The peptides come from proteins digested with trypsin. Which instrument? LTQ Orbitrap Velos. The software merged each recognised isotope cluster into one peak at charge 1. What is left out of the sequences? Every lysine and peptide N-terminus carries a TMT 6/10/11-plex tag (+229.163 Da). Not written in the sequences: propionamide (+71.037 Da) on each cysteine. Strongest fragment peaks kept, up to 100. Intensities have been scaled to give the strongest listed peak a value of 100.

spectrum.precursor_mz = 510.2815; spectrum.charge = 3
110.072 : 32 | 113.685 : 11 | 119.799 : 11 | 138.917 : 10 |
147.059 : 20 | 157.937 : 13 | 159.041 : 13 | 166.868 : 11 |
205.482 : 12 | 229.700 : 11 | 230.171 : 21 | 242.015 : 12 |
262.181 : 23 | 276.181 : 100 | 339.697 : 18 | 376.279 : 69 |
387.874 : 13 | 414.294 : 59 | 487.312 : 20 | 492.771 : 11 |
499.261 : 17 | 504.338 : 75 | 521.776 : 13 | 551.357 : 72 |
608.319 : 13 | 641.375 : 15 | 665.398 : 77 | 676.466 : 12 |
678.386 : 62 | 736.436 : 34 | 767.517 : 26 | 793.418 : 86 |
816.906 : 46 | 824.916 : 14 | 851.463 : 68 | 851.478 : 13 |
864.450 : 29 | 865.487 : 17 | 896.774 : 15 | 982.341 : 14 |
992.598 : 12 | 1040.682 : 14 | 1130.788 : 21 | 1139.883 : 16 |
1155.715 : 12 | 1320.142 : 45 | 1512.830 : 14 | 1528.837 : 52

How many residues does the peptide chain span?
A total of 9 residues.

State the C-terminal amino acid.
K, lysine.

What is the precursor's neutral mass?
1527.823 Da, calculated as (m/z − 1.00728) × 3.

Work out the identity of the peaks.
110.07 -> imm H; 230.17 -> tag ion; 276.18 -> b3++; 339.70 -> y3++; 376.28 -> y1+; 414.29 -> b2+; 487.31 -> y2-NH3+; 504.34 -> y2+; 551.36 -> b3+; 665.40 -> b4+; 678.39 -> y3+; 736.44 -> b5+; 793.42 -> y4+; 851.46 -> b6+; 864.45 -> y5+; 1528.84 -> parent+

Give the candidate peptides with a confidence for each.
ALHNADCQK (99%)

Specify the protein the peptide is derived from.
Pleiotrophin (Ptn, P63089), residues 125 to 133 (other genes whose proteins hold it: 1).